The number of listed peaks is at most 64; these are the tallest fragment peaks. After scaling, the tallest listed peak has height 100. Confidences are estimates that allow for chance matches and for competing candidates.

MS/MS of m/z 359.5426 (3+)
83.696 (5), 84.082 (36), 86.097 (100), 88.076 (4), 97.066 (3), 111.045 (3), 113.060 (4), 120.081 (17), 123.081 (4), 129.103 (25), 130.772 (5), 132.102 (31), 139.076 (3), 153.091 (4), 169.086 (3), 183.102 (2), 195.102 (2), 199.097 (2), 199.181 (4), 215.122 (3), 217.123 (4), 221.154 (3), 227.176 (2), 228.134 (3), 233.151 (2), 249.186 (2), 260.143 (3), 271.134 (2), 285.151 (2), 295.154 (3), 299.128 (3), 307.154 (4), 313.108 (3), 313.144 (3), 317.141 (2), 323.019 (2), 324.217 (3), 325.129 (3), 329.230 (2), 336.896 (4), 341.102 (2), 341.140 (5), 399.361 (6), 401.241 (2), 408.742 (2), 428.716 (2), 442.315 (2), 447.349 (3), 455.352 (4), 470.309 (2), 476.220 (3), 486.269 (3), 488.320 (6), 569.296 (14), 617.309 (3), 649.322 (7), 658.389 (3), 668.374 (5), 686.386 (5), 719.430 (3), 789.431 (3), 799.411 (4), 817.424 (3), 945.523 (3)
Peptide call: KMSELRVTL
Confidence in the match: confident
Alternatives: nothing close
Monoisotopic mass: 1075.6060 Da | Share of listed intensity explained: 47% | Bond coverage: 5 of 8 | Protein: Microtubule-actin cross-linking factor 1, isoforms 1/2/3/4/5 (MACF1, Q9UPN3) | Organism: Homo sapiens | Residues the ladder does not order: K1-M2, S3-E4, R6-V7
Assignments:
83.696 5 none
84.082 36 imm(K-NH3)
86.097 100 imm(L/I)
88.076 4 none
97.066 3 none
111.045 3 none
113.060 4 none
120.081 17 none
123.081 4 none
129.103 25 none
130.772 5 none
132.102 31 y1
139.076 3 none
153.091 4 none
169.086 3 none
183.102 2 none
195.102 2 none
199.097 2 none
199.181 4 none
215.122 3 none
217.123 4 none
221.154 3 none
227.176 2 none
228.134 3 none
233.151 2 y2
249.186 2 none
260.143 3 b2
271.134 2 none
285.151 2 none
295.154 3 b5++
299.128 3 none
307.154 4 none
313.108 3 none
313.144 3 none
317.141 2 none
323.019 2 none
324.217 3 none
325.129 3 none
329.230 2 none
336.896 4 none
341.102 2 none
341.140 5 none
399.361 6 none
401.241 2 none
408.742 2 none
428.716 2 none
442.315 2 none
447.349 3 none
455.352 4 none
470.309 2 y4-H2O
476.220 3 b4
486.269 3 int. SELR
488.320 6 y4
569.296 14 none
617.309 3 none
649.322 7 none
658.389 3 none
668.374 5 none
686.386 5 none
719.430 3 none
789.431 3 none
799.411 4 none
817.424 3 none
945.523 3 b8

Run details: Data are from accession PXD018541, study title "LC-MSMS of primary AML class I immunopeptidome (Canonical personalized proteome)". This sample is of Homo sapiens origin. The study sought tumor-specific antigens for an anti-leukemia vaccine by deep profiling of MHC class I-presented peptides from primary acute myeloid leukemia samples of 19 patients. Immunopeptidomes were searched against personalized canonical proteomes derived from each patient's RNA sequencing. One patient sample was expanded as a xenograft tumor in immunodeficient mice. The peptides were not produced by a protease digestion step. The instrument in this experiment was Q Exactive HF.